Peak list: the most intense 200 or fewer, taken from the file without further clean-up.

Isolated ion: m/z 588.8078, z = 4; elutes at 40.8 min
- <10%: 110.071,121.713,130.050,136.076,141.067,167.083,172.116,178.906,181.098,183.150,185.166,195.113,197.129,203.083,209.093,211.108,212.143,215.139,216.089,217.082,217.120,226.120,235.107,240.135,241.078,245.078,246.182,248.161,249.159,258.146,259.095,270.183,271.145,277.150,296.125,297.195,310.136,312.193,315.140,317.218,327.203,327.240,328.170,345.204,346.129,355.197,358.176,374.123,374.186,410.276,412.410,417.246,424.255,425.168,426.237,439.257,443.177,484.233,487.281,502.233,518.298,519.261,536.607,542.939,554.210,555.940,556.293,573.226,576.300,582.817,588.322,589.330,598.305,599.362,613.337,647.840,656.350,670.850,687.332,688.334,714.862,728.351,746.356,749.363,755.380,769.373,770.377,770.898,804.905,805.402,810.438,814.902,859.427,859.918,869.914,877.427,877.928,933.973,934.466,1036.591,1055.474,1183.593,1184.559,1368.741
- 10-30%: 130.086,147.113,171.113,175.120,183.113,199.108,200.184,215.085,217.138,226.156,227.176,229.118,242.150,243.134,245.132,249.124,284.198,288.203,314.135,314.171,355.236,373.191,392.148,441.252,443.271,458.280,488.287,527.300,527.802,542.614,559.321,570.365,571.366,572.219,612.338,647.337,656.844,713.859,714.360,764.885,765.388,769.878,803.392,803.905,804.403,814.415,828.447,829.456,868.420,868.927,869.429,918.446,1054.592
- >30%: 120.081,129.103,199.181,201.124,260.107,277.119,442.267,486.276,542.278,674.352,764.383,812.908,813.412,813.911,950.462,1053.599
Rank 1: LIGAMLEPTDEEPKEEKPPTK
P(correct): 99%
Explained intensity: 64%
Source protein: X antigen family member 2 (XAGE2, Q96GT9)
Location: 22-42
Neutral mass: 2351.202 Da
Residues whose order the peaks leave open: P13-K14
Annotated peaks: 129.103 y1-18, 130.086 y1-17, 147.113 y1, 171.113 int. IG, 172.116 int. IG M+1, 181.098 int. PT-18, 195.113 int. PP, 199.108 int. PT, 199.181 a2, 200.184 a2 M+1, 203.083 int. AM, 215.139 int. LE-28, 217.082 int. TD, 217.138 int. ML-28, 226.156 int. PK, 227.176 b2, 240.135 int. KE-18, 242.150 int. IGA, 243.134 int. LE, 245.078 int. DE, 245.132 int. ML, 248.161 y2, 258.146 int. KE, 259.095 int. EE, 260.107 int. GAM, 284.198 b3, 296.125 int. PTD-18, 314.135 int. PTD, 315.140 int. PTD M+1, 327.203 y3-18, 327.240 a4, 355.197 int. EPK, 355.236 b4, 373.191 int. IGAM, 374.123 int. DEE, 424.255 y4-18, 442.267 y4, 443.177 int. EPTD, 443.271 y4 M+1, 458.280 a5, 486.276 b5, 487.281 b5 M+1, 518.298 y9-18^2, 527.300 y9^2, 527.802 y9^2 M+1, 542.278 y14^3, 542.614 y14^3 M+1, 570.365 y5, 571.366 a6, 572.219 int. PTDEE, 573.226 int. PTDEE M+1, 582.817 y10-18^2, 599.362 b6, 612.338 int. PKEEK, 613.337 int. PKEEK M+1, 647.337 y11-18^2, 647.840 y11-18^2 M+1, 656.350 y11^2, 713.859 y12^2, 714.360 y12^2 M+1, 714.862 y12^2 M+2, 755.380 y13-18^2, 764.383 y13^2, 764.885 y13^2 M+1, 765.388 y13^2 M+2, 803.905 y14-18^2, 804.403 y14-17^2, 804.905 y14-17^2 M+1, 805.402 y14-17^2 M+2, 810.438 y7-18, 812.908 y14^2, 813.412 y14^2 M+1, 813.911 y14^2 M+2, 814.415 y14^2 M+3, 828.447 y7, 868.420 y15-18^2, 868.927 y15-18^2 M+1, 869.429 y15-18^2 M+2, 877.427 y15^2, 877.928 y15^2 M+1, 933.973 y16^2, 1053.599 y9

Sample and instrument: Taxonomy: Homo sapiens. The fragments were produced by HCD.